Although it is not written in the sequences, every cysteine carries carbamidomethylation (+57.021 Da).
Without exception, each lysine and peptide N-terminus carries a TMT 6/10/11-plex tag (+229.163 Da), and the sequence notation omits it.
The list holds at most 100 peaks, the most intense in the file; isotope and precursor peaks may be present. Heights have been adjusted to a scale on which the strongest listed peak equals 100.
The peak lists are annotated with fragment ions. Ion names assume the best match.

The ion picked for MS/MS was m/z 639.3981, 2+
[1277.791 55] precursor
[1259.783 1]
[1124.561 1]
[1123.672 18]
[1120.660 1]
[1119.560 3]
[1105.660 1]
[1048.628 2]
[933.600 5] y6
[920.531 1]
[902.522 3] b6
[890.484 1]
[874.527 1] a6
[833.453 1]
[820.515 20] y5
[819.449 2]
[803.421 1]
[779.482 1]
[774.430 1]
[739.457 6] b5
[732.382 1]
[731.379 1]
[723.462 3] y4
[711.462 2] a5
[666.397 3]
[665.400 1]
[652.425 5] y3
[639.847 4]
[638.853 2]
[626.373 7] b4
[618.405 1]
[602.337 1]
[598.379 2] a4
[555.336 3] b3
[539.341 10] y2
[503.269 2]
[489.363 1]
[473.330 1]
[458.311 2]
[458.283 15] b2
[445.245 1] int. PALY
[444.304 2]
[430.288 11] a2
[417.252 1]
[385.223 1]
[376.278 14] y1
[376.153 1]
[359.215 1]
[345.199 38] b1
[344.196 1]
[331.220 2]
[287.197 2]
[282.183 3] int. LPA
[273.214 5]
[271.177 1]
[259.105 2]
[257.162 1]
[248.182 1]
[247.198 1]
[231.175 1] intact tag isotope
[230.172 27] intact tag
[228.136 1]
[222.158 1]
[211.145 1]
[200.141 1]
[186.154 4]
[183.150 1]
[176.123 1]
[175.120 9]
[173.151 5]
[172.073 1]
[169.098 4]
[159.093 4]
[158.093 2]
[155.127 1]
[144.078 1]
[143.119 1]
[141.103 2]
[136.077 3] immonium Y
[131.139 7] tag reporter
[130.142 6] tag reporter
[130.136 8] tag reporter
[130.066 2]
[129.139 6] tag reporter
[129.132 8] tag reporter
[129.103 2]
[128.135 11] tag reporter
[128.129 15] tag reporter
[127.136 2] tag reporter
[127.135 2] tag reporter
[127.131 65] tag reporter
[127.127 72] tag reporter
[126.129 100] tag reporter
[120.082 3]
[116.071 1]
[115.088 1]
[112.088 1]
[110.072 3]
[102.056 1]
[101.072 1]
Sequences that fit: {"DLPALYK": 0.99}
Mods: only the fixed ones
Formula: C55[13C]8H102N10[15N]2O15
Organism: Cupriavidus necator
Order not shown by the fragments: none

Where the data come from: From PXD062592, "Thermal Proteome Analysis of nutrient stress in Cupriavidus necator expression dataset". The origin of the sample is Cupriavidus necator H16. Sample details: strain: H16; material: cells. The protease here was trypsin. The peptides were measured on Q Exactive. Multiply charged fragments may be listed at their singly charged m/z, since the data were charge-deconvoluted.